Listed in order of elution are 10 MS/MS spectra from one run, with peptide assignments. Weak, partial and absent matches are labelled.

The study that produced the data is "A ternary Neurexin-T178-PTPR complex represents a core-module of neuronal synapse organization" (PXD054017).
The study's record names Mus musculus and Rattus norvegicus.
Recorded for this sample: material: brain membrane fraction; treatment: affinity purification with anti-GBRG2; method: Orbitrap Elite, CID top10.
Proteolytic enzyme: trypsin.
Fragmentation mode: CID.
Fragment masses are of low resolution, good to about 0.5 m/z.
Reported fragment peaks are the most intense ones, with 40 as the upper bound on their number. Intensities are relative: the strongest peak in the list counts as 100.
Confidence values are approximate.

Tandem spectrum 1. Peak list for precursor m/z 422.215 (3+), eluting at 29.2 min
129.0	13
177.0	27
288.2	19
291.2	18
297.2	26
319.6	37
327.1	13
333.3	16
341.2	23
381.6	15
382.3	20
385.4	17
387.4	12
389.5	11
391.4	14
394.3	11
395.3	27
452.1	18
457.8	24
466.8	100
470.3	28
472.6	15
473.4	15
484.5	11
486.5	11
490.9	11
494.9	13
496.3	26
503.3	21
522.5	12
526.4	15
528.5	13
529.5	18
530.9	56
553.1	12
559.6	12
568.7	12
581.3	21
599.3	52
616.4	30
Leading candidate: (cam)-FKYGIEEHGK (moderate, 65%); alternatively FK(cam)YGIEEHGK (very weak, 10%)
The peaks do not settle the modification site.
Fragment matches (best match): 466.8 is y8++, 530.9 is y9++, 599.3 is y5, 470.3 is y4, 496.3 is b3, 341.2 is y3, 385.4 is y7++, 333.3 is b2

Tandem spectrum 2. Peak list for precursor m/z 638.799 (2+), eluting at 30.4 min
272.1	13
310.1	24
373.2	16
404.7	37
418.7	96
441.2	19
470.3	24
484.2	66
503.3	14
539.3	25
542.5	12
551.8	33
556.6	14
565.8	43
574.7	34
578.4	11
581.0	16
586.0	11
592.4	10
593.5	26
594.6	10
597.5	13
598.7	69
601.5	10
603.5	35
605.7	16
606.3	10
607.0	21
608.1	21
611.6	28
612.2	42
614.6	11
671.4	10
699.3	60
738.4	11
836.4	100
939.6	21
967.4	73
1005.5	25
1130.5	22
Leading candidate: (fo)-SRPGLC(cam)HMYK (weak, 50%); alternatively S(fo)RPGLC(cam)HMYK (very weak, 35%)
The peaks do not settle the modification site.
Fragment matches (best match): 836.4 is b7, 418.7 is b7++, 967.4 is b8, 484.2 is b8++, 699.3 is b6, 565.8 is b9++, 1005.5 is y8, 539.3 is b5, 310.1 is y2, 1130.5 is b9, 441.2 is y3, 503.3 is y8++, 272.1 is b2, 578.4 is y4, 738.4 is y5

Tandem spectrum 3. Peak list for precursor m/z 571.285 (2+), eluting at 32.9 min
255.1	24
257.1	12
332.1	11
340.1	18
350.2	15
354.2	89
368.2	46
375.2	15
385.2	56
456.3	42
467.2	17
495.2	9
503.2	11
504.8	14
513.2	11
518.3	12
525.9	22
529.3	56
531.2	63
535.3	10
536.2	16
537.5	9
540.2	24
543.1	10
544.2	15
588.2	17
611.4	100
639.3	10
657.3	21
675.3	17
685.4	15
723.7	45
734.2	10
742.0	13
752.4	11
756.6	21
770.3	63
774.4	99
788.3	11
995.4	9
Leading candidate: unknown

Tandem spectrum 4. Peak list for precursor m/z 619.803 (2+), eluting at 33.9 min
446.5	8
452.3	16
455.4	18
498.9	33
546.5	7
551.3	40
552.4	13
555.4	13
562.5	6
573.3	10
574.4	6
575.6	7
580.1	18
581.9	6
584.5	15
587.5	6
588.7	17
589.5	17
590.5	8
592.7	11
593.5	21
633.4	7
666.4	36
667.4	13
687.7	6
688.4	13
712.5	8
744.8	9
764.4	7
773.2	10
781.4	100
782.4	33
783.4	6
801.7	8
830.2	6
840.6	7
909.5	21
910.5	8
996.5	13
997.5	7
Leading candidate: (fo)-TLSKDDVNYR (strong, 85%); alternatively T(fo)LSKDDVNYR (very weak, 5%)
The peaks do not settle the modification site.
Mods: formylation on the N-terminus | Calculated mass: 1237.5939 Da
Fragment matches (best match): 781.4 is y6, 551.3 is y4, 666.4 is y5, 782.4 is y6 M+1, 498.9 is y8++, 909.5 is y7, 455.4 is y7++, 452.3 is y3, 996.5 is y8, 555.4 is y9++ or b5-H2O, 552.4 is y4 M+1, 667.4 is y5 M+1, 688.4 is b6, 573.3 is b5, 910.5 is y7 M+1, 997.5 is y8 M+1, 764.4 is y6-NH3

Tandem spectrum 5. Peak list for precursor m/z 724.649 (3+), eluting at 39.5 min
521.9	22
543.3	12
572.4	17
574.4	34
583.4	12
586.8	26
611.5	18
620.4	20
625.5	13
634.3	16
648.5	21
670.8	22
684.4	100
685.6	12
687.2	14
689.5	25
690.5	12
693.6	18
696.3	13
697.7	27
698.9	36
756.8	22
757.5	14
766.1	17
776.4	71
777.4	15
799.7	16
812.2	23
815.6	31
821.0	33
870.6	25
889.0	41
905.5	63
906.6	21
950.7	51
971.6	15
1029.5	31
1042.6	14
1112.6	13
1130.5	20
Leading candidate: SGQC(cam)VQAFETHESDVNSVR, carrying a sodium ion in place of a proton (+21.982 Da) at an undetermined site (strong, 90%)
Fragment matches: 776.4 is y7, 905.5 is y8, 950.7 is y16++, 698.9 is b12++, 574.4 is y5, 821.0 is y14++, 1029.5 is b9, 870.6 is y15++, 689.5 is y6, 756.8 is y13++, 521.9 is y9++, 1130.5 is b10, 572.4 is y10++, 634.3 is b11++ or y16+++, 777.4 is y7 M+1, 1042.6 is y9, 625.5 is b11-H2O++, 690.5 is y6 M+1

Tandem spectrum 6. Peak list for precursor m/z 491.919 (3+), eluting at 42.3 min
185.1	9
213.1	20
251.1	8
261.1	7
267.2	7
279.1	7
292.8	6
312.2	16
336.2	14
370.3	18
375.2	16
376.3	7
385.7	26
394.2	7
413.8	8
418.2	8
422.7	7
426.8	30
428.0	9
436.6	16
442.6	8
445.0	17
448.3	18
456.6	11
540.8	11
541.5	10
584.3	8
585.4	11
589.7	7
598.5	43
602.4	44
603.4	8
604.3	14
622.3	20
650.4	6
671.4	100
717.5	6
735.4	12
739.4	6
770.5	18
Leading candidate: (fo)-LHDVELHQVAER (strong, 85%)
Mods: formylation on the N-terminus | Calculated mass: 1472.7372 Da
Fragment matches: 602.4 is y5, 598.5 is y10++, 426.8 is y7++, 622.3 is b5, 370.3 is y6++, 375.2 is y3, 604.3 is b5-H2O, 735.4 is b6, 585.4 is y5-NH3, 540.8 is y9++, 603.4 is y5 M+1, 584.3 is y5-H2O, 251.1 is a2, 261.1 is b2-H2O, 394.2 is b3, 739.4 is y6, 717.5 is b6-H2O, 650.4 is b11++

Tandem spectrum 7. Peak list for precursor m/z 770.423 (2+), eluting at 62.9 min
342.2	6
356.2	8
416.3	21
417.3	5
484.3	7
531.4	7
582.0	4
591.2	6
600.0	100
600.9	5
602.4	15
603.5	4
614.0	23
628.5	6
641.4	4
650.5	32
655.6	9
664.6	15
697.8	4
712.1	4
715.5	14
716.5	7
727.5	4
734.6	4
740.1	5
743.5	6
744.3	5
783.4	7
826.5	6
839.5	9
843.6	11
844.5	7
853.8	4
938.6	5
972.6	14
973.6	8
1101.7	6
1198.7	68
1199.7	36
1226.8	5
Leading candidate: (fo)-VLTPEEQLADKLR (moderate, 75%); alternatively VLT(fo)PEEQLADKLR (very weak, 10%)
The peaks do not settle the modification site.
Fragment matches (best match): 600.0 is y10++, 1198.7 is y10, 1199.7 is y10 M+1, 650.5 is y11++, 416.3 is y3, 602.4 is y5, 972.6 is y8, 715.5 is y6, 843.6 is y7, 973.6 is y8 M+1, 716.5 is y6 M+1, 531.4 is y4, 844.5 is y7 M+1, 1101.7 is y9, 826.5 is y7-NH3, 342.2 is b3, 417.3 is y3 M+1, 938.6 is b8, 603.5 is y5 M+1

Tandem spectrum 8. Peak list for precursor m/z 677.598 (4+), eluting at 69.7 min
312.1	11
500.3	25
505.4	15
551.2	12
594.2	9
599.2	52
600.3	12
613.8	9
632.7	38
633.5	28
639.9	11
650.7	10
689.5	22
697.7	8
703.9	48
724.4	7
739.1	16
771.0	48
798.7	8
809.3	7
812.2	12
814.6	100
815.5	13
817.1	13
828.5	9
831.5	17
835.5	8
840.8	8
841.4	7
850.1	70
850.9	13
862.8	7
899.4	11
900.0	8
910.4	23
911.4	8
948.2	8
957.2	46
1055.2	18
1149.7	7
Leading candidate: (cam)-LAEEVPVDVASYLYTGDFHQLKR (weak, 55%); alternatively LAE(cam)EVPVDVASYLYTGDFHQLKR (very weak, 10%); alternatively LAEE(cam)VPVDVASYLYTGDFHQLKR (very weak, 10%)
The peaks do not settle the modification site.
Fragment matches (best match): 814.6 is y13++, 850.1 is y14++, 599.2 is b5, 703.9 is y18+++, 771.0 is y12++, 957.2 is y16++, 500.3 is b4, 910.4 is b8, 689.5 is y11++, 1055.2 is y18++, 505.4 is b9++, 600.3 is b5 M+1, 899.4 is y15++, 828.5 is y6, 948.2 is y16-H2O++, 911.4 is b8 M+1, 1149.7 is b11-H2O

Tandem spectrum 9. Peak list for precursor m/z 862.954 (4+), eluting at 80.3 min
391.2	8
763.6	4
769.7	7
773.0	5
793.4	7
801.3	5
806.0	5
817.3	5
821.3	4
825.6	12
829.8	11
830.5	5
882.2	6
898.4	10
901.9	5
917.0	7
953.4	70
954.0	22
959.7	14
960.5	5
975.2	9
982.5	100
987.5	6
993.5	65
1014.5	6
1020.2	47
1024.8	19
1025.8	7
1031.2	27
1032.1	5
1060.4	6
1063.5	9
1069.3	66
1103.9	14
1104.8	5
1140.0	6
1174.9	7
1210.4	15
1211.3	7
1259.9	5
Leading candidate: NEFLSPELVAAASAVADSLPFDKQTTKSELLR as its M+1 isotope (strong, 85%)
Mods: none | Calculated mass: 3446.7933 Da | Protein's organism: Mus musculus
Fragment matches: 982.5 is y28+++, 953.4 is y27+++, 1069.3 is y30+++, 1020.2 is y29+++, 1024.8 is y18++, 1210.4 is y23++, 1103.9 is y20++, 975.2 is y17++, 391.2 is b3, 1174.9 is y22++, 1060.4 is y19++, 882.2 is y15++, 1259.9 is y24++, 817.3 is b7

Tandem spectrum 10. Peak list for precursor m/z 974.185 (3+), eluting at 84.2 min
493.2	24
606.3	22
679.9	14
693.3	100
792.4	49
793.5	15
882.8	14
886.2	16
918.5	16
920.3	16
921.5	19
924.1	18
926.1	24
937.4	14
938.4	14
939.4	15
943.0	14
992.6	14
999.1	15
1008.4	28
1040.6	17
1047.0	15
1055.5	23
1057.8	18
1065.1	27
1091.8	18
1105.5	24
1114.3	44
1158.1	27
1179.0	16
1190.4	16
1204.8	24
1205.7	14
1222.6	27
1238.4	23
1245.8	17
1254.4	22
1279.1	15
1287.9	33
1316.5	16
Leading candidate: LLADPTGAFGKATDLLLDDSLVSLFGNR as its M+1 isotope (strong, 90%)
Mods: none | Calculated mass: 2918.5389 Da | Protein's organism: Mus musculus
Fragment matches: 693.3 is y6, 792.4 is y7, 1114.3 is b22++, 1287.9 is b25++, 1158.1 is b23++, 1222.6 is y11, 493.2 is y4, 1055.5 is b21-H2O++, 606.3 is y5, 1254.4 is y24++, 1316.5 is b26++, 999.1 is b20-H2O++, 793.5 is y7 M+1, 679.9 is b14++, 992.6 is y9